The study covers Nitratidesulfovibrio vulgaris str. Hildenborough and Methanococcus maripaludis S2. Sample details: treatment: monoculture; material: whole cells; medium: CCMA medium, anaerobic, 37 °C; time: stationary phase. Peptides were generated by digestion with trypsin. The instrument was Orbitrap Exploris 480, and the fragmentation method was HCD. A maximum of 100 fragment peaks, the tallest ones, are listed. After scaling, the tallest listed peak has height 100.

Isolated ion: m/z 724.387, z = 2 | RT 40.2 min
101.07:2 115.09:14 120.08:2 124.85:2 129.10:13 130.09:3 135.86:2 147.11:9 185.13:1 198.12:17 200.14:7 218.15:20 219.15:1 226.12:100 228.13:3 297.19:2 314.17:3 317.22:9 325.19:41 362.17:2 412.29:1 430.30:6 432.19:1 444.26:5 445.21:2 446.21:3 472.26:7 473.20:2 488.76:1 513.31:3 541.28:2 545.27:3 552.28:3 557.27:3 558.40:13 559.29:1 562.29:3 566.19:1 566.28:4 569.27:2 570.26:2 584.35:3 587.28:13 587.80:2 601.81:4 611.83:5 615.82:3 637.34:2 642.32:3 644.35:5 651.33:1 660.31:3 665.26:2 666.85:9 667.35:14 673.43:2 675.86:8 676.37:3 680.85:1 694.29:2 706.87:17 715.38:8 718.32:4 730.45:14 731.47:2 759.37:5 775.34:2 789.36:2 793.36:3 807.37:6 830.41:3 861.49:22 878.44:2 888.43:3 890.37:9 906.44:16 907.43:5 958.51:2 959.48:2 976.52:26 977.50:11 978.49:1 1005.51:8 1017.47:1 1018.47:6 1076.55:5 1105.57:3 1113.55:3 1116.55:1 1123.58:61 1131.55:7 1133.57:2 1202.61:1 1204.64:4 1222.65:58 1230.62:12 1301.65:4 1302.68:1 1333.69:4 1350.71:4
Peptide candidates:
1. PQVFDMGDKLVAK, 0.99
PTMs: none
Theoretical neutral mass: 1446.7541 Da
Intensity explained: 78%
Cleavages seen: 12 of 12
Source protein: 5-formaminoimidazole-4-carboxamide-1-(beta)-D-ribofuranosyl 5'-monophosphate synthetase (purP, Q6LXH8)
Protein positions: 269-281
Organism: Methanococcus maripaludis
Specificity: one end was not made by the enzyme
Annotation: 101.07 immonium Q, 120.08 immonium F, 129.10 y_1-18, 130.09 y_1-17, 147.11 y_1, 198.12 a_2, 200.14 y_2-18, 218.15 y_2, 226.12 b_2, 228.13 internal QV, 297.19 a_3, 317.22 y_3, 325.19 b_3, 362.17 internal VFD, 412.29 y_4-18, 430.30 y_4, 432.19 internal MGDK, 444.26 a_4, 472.26 b_4, 488.76 y_9^2, 557.27 b_10-18^2, 558.40 y_5, 559.29 a_5, 562.29 y_10^2, 566.28 b_10^2, 569.27 b_5-18, 570.26 b_5-17, 587.28 b_5, 611.83 y_11^2, 615.82 b_11^2, 651.33 b_12^2, 666.85 y_12-18^2, 667.35 y_12-17^2, 673.43 y_6, 675.86 y_12^2, 715.38 precursor-18^2, 718.32 b_6, 730.45 y_7, 775.34 b_7, 861.49 y_8, 890.37 b_8, 958.51 y_9-18, 959.48 y_9-17, 976.52 y_9, 1018.47 b_9, 1105.57 y_10-18, 1113.55 b_10-18, 1123.58 y_10, 1131.55 b_10, 1204.64 y_11-18, 1222.65 y_11, 1230.62 b_11, 1301.65 b_12, 1333.69 y_12-17, 1350.71 y_12